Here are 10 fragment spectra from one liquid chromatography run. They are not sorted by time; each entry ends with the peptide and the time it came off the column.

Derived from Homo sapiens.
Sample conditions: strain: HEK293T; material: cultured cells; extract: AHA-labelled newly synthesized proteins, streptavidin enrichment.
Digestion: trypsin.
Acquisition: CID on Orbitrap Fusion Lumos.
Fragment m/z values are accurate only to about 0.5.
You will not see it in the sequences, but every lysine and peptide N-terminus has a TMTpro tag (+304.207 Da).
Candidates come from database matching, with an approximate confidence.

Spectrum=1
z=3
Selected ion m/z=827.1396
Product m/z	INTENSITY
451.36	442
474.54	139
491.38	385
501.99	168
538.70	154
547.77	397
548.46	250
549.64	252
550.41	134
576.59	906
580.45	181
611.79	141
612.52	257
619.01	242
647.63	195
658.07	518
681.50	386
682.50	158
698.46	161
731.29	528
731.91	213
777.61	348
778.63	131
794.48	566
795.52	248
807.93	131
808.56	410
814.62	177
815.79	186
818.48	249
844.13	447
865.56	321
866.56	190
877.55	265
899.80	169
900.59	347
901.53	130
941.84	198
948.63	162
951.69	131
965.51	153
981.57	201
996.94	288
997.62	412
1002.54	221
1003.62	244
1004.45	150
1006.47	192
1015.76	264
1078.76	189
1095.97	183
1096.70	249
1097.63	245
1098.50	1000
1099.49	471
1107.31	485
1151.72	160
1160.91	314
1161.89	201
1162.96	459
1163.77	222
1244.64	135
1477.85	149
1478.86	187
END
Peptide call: VEFATLQEALAHALTEK
Assignment confidence: 0.99
Other possibilities: none
Identified fragments:
ion	m/z
y1	451.36
y6²⁺	501.99
y2	580.45
b8²⁺	611.79
b9²⁺	647.63
y3	681.50
y3 M+1	682.50
y4	794.48
y4 M+1	795.52
b12²⁺	807.93
y12²⁺	814.62
y5	865.56
y5 M+1	866.56
b6	965.51
y6	1002.54
b11	1477.85
tR = 139.9 min

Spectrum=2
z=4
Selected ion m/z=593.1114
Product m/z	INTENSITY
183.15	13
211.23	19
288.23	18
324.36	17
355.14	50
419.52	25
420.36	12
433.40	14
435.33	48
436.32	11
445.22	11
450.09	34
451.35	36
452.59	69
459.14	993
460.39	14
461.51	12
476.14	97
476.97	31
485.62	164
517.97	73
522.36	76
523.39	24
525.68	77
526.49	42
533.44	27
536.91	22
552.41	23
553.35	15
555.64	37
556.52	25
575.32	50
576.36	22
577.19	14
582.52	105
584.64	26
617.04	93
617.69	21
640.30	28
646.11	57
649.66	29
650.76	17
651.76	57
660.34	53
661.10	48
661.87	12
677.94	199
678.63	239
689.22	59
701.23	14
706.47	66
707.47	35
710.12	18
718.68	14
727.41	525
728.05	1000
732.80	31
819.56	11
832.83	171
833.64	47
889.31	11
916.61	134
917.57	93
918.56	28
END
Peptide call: IDLRPVLGEGVPILASFLR
Assignment confidence: 0.99
Other possibilities: none
Identified fragments:
ion	m/z
y3	435.33
y3 M+1	436.32
y8²⁺	459.14
y4	522.36
y4 M+1	523.39
b2	533.44
y10²⁺	536.91
y5-H2O	575.32
b9²⁺	649.66
y6	706.47
y6 M+1	707.47
b11²⁺	727.41
b13²⁺	832.83
y8	916.61
y8 M+1	917.57
tR = 157.0 min

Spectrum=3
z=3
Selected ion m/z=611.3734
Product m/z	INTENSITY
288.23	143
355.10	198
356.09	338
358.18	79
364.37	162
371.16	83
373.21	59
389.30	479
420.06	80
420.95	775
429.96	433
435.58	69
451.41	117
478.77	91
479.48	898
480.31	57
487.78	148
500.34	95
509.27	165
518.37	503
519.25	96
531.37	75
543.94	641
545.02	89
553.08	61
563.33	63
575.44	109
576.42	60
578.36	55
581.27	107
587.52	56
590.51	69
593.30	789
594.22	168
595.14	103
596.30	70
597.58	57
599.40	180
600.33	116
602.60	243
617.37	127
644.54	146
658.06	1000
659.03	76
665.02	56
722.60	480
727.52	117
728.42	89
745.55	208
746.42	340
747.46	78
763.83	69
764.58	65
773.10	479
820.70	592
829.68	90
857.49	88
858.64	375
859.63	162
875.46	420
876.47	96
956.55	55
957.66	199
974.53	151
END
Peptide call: ILITIVEEVETLR
Assignment confidence: 0.99
Other possibilities: none
Identified fragments:
ion	m/z
y2	288.23
y3	389.30
b6²⁺	479.48
y8²⁺	487.78
y4-H2O	500.34
y4	518.37
y4 M+1	519.25
b2	531.37
b7²⁺	543.94
y5-H2O or b8-H2O²⁺	599.40
y5	617.37
b3	644.54
b9²⁺	658.06
b10²⁺	722.60
b4-H2O	727.52
b4	745.55
y6	746.42
y6 M+1	747.46
b11²⁺	773.10
b12-H2O²⁺	820.70
b12²⁺	829.68
y7-H2O	857.49
b5	858.64
b5 M+1	859.63
y7	875.46
y7 M+1	876.47
y8-H2O	956.55
b6	957.66
y8	974.53
tR = 167.7 min

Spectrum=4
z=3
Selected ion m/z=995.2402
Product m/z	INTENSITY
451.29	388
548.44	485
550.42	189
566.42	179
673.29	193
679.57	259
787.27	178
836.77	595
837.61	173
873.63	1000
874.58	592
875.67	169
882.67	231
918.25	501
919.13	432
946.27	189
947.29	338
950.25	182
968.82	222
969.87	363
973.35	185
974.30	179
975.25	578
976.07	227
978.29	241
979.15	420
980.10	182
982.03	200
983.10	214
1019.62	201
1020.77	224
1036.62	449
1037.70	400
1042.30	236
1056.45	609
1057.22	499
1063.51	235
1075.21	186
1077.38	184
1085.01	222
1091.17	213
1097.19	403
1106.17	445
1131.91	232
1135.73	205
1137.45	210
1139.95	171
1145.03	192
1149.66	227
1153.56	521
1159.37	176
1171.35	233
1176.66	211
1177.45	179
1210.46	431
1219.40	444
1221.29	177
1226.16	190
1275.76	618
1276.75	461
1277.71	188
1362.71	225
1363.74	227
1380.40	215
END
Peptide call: IMDATNILVSPLVYLYPDIPK
Assignment confidence: 0.99
Other possibilities: none
Identified fragments:
ion	m/z
y1	451.29
y2	548.44
b12²⁺	787.27
b13²⁺	836.77
y5	873.63
y5 M+1	874.58
b14²⁺	918.25
y6-NH3	1019.62
y6	1036.62
b16²⁺	1056.45
b7	1063.51
y7	1149.66
b8	1176.66
b9	1275.76
b9 M+1	1276.75
b10	1362.71
b10 M+1	1363.74
tR = 164.4 min

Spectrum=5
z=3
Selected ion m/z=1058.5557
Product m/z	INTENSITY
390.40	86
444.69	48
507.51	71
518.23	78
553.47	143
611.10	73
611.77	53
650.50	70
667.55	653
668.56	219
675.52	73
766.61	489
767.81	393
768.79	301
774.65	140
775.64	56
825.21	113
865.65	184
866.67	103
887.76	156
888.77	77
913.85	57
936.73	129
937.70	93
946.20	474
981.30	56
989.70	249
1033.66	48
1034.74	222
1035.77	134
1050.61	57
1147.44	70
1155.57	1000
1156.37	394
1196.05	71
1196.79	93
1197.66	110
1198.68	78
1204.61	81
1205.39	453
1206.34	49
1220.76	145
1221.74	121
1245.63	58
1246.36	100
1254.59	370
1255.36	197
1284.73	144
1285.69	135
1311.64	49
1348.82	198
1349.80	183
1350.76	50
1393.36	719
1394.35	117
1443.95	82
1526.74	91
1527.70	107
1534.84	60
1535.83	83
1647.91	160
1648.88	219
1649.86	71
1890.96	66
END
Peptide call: TTPAVLFWQWINQSFNAVVNYTNR
Assignment confidence: 0.99
Other possibilities: none
Identified fragments:
ion	m/z
y3	390.40
b6²⁺	444.69
b2	507.51
y4	553.47
b8²⁺	611.10
y5-NH3	650.50
y5	667.55
y5 M+1	668.56
b4	675.52
y6	766.61
b5	774.65
b5 M+1	775.64
y7	865.65
y7 M+1	866.67
b6	887.76
b6 M+1	888.77
y15²⁺	913.85
y8	936.73
y8 M+1	937.70
y9-NH3	1033.66
b7	1034.74
b7 M+1	1035.77
y9	1050.61
b17²⁺	1155.57
b18-H2O²⁺	1196.05
y10	1197.66
y10 M+1	1198.68
b18²⁺	1204.61
b8	1220.76
b8 M+1	1221.74
b19²⁺	1254.59
y11	1284.73
y11 M+1	1285.69
b20²⁺	1311.64
b9	1348.82
b9 M+1	1349.80
y13	1526.74
y13 M+1	1527.70
b10	1534.84
b11	1647.91
tR = 173.0 min

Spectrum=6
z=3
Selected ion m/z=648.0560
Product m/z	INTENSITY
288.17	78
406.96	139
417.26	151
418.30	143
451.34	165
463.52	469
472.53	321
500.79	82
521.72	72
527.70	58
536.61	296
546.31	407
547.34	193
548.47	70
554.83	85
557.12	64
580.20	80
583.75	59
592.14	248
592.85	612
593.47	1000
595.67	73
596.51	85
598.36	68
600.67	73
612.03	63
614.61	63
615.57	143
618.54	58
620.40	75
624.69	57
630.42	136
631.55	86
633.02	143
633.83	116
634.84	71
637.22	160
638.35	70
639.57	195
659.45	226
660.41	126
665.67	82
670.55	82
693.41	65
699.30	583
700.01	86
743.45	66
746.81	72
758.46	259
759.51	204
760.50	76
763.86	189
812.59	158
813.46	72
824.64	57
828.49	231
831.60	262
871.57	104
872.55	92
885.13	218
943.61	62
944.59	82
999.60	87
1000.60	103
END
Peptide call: LPVESIQIVLEELR
Assignment confidence: 0.99
Other possibilities: none
Identified fragments:
ion	m/z
y2	288.17
y3	417.26
b6²⁺	472.53
y8²⁺	500.79
b7²⁺	536.61
y4	546.31
y4 M+1	547.34
y9²⁺	557.12
b8²⁺	592.85
b3-H2O	596.51
y5	659.45
y5 M+1	660.41
b10²⁺	699.30
b4	743.45
y6	758.46
b5-H2O	812.59
b5-H2O M+1	813.46
y7	871.57
b6	943.61
y8	999.60
tR = 154.9 min

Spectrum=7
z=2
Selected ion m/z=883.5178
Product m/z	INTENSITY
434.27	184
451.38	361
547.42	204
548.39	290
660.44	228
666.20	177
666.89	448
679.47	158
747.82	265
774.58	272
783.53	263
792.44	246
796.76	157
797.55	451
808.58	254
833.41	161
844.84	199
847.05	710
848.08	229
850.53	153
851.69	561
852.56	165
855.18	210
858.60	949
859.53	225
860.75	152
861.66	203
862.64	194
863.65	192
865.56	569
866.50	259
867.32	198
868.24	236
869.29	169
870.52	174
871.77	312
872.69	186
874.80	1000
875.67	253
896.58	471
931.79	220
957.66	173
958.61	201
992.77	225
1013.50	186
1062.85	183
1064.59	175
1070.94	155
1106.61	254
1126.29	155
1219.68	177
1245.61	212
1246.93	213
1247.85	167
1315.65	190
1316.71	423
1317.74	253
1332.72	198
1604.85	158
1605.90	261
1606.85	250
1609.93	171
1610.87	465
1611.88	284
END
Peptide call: ELLNLAENNK
Assignment confidence: 0.99
Other possibilities: none
Identified fragments:
ion	m/z
b1	434.27
y1	451.38
b2	547.42
y2-NH3	548.39
b3	660.44
y9²⁺	666.89
y3	679.47
b4	774.58
y4	808.58
b5-NH3	870.52
parent-H2O²⁺	874.80
b6	958.61
y6	992.77
y7	1106.61
y8	1219.68
b9	1315.65
y9	1332.72
tR = 37.0 min

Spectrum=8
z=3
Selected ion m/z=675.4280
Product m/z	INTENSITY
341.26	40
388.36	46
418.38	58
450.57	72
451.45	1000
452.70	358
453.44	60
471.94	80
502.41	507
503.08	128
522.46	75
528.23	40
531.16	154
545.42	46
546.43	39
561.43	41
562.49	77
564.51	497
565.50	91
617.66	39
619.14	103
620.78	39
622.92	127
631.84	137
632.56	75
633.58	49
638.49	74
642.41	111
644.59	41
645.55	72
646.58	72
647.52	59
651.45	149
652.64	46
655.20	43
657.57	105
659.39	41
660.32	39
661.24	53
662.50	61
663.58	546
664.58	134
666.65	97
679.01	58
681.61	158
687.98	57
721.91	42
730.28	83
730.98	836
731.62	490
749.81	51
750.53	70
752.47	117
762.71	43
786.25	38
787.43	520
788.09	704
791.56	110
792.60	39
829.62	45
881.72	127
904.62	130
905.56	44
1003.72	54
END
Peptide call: LPYLLVGDSVVLK
Assignment confidence: 0.99
Other possibilities: none
Identified fragments:
ion	m/z
b1	418.38
y1	451.45
b6²⁺	502.41
b7²⁺	531.16
y2	564.51
y2 M+1	565.50
y9²⁺	617.66
b9-H2O²⁺	622.92
b9²⁺	631.84
y3-H2O	645.55
y3	663.58
y3 M+1	664.58
b10²⁺	681.61
b11²⁺	730.98
y4	762.71
b12²⁺	787.43
b4	791.56
b4 M+1	792.60
b5	904.62
b5 M+1	905.56
b6	1003.72
tR = 130.4 min

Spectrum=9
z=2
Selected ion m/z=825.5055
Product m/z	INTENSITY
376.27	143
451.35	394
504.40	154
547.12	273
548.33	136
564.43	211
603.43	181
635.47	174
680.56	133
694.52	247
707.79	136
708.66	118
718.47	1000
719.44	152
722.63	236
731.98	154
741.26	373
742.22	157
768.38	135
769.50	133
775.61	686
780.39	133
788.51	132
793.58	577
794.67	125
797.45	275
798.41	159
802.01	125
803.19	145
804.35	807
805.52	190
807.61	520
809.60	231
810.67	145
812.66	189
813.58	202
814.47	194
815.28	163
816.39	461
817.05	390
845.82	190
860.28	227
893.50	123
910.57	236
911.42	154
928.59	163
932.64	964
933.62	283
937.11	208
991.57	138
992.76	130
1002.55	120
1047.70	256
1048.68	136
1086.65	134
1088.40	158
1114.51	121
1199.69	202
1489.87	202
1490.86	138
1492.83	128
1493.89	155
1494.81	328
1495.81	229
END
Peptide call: AQVDPLSALK
Assignment confidence: 0.99
Other possibilities: none
Identified fragments:
ion	m/z
b1	376.27
y1	451.35
b2	504.40
y2	564.43
b3	603.43
y3	635.47
b4	718.47
b4 M+1	719.44
y4	722.63
b5-H2O	797.45
b5-H2O M+1	798.41
parent-H2O²⁺	816.39
b6-H2O	910.57
b6-H2O M+1	911.42
b6	928.59
y6	932.64
y6 M+1	933.62
y7	1047.70
y7 M+1	1048.68
b8	1086.65
b9	1199.69
tR = 48.2 min

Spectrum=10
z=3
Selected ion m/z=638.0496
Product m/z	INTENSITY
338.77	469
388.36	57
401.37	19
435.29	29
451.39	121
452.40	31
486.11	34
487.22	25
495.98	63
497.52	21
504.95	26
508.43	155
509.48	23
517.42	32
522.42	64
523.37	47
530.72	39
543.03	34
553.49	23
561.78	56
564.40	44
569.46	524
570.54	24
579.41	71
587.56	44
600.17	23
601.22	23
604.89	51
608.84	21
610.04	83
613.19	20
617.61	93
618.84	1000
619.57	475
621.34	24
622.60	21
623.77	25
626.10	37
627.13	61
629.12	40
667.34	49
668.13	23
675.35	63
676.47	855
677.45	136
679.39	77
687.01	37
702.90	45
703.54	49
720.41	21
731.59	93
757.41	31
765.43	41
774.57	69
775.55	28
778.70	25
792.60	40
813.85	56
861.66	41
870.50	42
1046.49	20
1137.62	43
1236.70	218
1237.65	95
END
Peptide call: VLSGISFEVPAGK
Assignment confidence: 0.99
Other possibilities: none
Identified fragments:
ion	m/z
y4²⁺	338.77
y1	451.39
y1 M+1	452.40
b7²⁺	504.95
y2	508.43
y2 M+1	509.48
b2	517.42
b8²⁺	569.46
y3	579.41
b9-H2O²⁺	610.04
y9-H2O²⁺	617.61
b9²⁺	618.84
y4	676.47
y4 M+1	677.45
b12²⁺	731.59
b5	774.57
b6	861.66
b8	1137.62
b9	1236.70
b9 M+1	1237.65
tR = 75.6 min